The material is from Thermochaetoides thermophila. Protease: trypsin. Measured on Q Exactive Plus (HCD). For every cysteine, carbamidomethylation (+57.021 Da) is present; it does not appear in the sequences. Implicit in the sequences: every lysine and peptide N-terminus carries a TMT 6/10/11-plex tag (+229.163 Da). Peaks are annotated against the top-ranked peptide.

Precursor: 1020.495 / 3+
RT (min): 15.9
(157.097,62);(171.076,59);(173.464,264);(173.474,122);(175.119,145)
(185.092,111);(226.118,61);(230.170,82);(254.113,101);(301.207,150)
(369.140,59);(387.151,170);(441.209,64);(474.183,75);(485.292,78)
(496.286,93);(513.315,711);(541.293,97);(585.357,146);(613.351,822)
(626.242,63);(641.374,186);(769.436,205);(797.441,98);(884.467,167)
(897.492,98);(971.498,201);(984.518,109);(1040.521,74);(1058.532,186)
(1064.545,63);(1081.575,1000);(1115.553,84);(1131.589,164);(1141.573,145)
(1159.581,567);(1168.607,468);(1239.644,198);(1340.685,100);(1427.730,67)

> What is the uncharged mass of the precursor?
First m/z − 1.00728, then × 3: 3058.463 Da.

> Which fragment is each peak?
internal-PS-CO: 157.097
y1: 175.119
internal-PS: 185.092
internal-QP: 226.118
cleaved tag: 230.170
b1: 301.207
internal-PSSD: 387.151
internal-PSQQ: 441.209
internal-PSSDS: 474.183
b3: 485.292
y4-NH3: 496.286
y4: 513.315
y9²⁺: 541.293
a4: 585.357
b4: 613.351
y5: 641.374
y6: 769.436
b6: 797.441
b7: 884.467
y7: 897.492
b8: 971.498
y8: 984.518
b9-H2O: 1040.521
b9: 1058.532
y9-NH3: 1064.545
y9: 1081.575
a10: 1131.589
b10-H2O: 1141.573
b10: 1159.581
y10: 1168.607
y11: 1239.644
y12: 1340.685
y13: 1427.730

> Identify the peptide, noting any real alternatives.
APSQPSSSSTPSSDSSTASPSQQQPQIR
Confidence: very strong

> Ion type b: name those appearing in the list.
b1, b3, b4, b6, b7, b8, b9 and b10.

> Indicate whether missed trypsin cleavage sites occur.
No.

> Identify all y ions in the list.
y1, y4, y5, y6, y7, y8, y9, y10, y11, y12 and y13.